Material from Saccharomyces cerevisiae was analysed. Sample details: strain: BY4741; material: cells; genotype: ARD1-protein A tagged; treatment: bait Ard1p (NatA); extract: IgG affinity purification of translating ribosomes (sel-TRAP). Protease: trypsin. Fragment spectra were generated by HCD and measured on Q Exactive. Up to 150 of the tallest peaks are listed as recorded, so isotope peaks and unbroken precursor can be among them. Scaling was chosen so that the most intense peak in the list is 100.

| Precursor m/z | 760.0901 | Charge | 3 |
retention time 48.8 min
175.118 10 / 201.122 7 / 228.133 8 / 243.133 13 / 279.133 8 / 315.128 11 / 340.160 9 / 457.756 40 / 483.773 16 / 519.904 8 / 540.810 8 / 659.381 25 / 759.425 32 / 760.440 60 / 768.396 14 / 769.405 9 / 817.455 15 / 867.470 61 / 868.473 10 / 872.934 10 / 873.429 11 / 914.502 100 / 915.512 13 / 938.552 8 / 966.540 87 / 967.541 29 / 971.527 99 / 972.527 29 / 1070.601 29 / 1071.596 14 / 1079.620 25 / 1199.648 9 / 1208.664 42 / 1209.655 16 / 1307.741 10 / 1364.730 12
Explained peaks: 175.118 (y1), 201.122 (int(TV)), 228.133 (int(NL)), 243.133 (int(LE)), 457.756 (y9^2+), 483.773 (b9^2+), 659.381 (y6), 768.396 (b7), 769.405 (b7 13C), 817.455 (y8), 867.470 (b8), 868.473 (b8 13C), 914.502 (y9), 915.512 (y9 13C), 966.540 (b9), 967.541 (b9 13C), 971.527 (y10), 972.527 (y10 13C), 1070.601 (y11), 1071.596 (y11 13C), 1079.620 (b10), 1199.648 (y12), 1208.664 (b11), 1307.741 (b12), 1364.730 (b13)
Hits:
  AQIRPSDVVLEVGPGTGNLTVR (90%)
Formula: C98H168N30O32; Error: +1.9 ppm; Bond coverage: 10 of 21; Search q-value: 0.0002; Protein match: Dimethyladenosine transferase (DIM1, P41819); Residues the ladder does not order: A1-D7, G15-T16, G17-V21